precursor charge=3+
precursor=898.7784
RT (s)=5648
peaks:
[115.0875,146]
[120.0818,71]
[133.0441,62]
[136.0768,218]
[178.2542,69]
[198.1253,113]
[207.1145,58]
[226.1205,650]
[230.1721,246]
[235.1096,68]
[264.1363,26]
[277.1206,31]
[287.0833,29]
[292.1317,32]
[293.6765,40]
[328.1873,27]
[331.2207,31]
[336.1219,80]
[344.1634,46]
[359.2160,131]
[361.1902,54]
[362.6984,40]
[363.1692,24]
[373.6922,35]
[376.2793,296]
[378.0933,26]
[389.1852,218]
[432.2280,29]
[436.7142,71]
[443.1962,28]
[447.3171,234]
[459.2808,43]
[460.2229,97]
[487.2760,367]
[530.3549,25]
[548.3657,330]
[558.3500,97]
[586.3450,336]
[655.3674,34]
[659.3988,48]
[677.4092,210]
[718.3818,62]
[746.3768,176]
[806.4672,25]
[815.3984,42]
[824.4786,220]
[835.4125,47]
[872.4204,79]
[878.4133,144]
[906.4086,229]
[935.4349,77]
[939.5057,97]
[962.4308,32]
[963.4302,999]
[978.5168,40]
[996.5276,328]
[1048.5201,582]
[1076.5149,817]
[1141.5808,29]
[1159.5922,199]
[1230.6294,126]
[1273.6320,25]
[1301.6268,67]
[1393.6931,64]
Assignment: (tmt)-EQVC(cam)C(cam)GLPQYAYGDFETAK(tmt)
Confidence: 99%
Elemental formula: C113[13C]8H182N26[15N]2O37S2 | Calculated mass: 2693.2871 Da | Mass error: +9.7 ppm | Source protein: Glycolate oxidase iron-sulfur subunit (Dhaf_4384, B8FVI7) | Residues: 207-225 | Measured neutral mass: 2693.313 Da
What each peak is: b6+ at 963.4302 | b7+ at 1076.5149 | int(PQ) at 226.1205 | a7+ at 1048.5201 | b2+ at 487.2760 | b3+ at 586.3450 | y3+ at 548.3657 | y7+ at 996.5276 | y1+ at 376.2793 | intact tag at 230.1721 | y2+ at 447.3171 | b5+ at 906.4086 | y5+ at 824.4786 | int(PQY) at 389.1852 | imm(Y) at 136.0768 | y4+ at 677.4092 | y8+ at 1159.5922 | b4+ at 746.3768 | a5+ at 878.4133 | b1+ at 359.2160 | y9+ at 1230.6294 | int(PQ-CO) at 198.1253 | a3+ at 558.3500 | int(PQYA) at 460.2229 | y6+ at 939.5057 | int(YGD) at 336.1219 | a6+ at 935.4349 | imm(F) at 120.0818 | int(YA) at 235.1096 | b9+ at 1301.6268 | y10+ at 1393.6931 | imm(C(cam)) at 133.0441 | a4+ at 718.3818 | int(YA-CO) at 207.1145 | y4-H2O+ at 659.3988 | a2+ at 459.2808 | y7-H2O+ at 978.5168 | int(QY) at 292.1317 | int(FE) at 277.1206 | a1+ at 331.2207 | y8-H2O+ at 1141.5808 | int(C(cam)C(cam)G) at 378.0933 | int(QY-CO) at 264.1363 | y3-H2O+ at 530.3549 | a9+ at 1273.6320 | y5-H2O+ at 806.4672 | int(QYA) at 363.1692

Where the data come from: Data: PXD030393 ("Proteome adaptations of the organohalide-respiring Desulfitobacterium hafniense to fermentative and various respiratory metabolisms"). The sample was prepared from Desulfitobacterium hafniense DCB-2. The sample: strain: DCB-2; material: cells; extract: OFF-Gel peptide fraction; fraction: 01. Protein cleavage by trypsin. Run on Orbitrap Fusion Lumos, fragmented with HCD.